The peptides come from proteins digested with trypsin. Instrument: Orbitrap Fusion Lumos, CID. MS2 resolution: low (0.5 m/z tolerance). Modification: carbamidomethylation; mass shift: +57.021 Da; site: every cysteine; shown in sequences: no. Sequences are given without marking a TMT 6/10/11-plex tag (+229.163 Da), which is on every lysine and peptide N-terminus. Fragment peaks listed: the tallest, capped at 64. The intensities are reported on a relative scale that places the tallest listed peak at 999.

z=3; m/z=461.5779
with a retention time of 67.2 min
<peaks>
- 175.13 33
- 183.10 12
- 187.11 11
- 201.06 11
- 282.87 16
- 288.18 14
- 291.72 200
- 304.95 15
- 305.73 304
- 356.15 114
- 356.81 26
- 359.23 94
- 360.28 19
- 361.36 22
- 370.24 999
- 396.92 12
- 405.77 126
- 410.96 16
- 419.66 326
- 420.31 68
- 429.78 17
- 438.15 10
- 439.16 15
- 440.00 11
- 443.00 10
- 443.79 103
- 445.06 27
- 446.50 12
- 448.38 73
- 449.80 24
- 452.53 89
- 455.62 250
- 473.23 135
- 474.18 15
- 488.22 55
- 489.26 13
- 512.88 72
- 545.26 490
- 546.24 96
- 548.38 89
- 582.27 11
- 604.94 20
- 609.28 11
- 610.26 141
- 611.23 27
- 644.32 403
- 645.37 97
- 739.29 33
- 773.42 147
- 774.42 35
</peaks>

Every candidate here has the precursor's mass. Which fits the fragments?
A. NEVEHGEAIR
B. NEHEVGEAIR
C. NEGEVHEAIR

(B)

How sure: 99%
Identified fragments: [(175.13, "y1"), (359.23, "y3"), (488.22, "y4"), (545.26, "y5"), (644.32, "y6"), (773.42, "y7"), (473.23, "b2"), (610.26, "b3"), (305.73, "b3++"), (739.29, "b4"), (370.24, "b4++"), (419.66, "b5++"), (448.38, "b6++"), (512.88, "b7++"), (548.38, "b8++"), (604.94, "b9++"), (360.28, "y3 M+1"), (474.18, "b2 M+1"), (489.26, "y4 M+1"), (546.24, "y5 M+1"), (611.23, "b3 M+1"), (645.37, "y6 M+1"), (774.42, "y7 M+1")]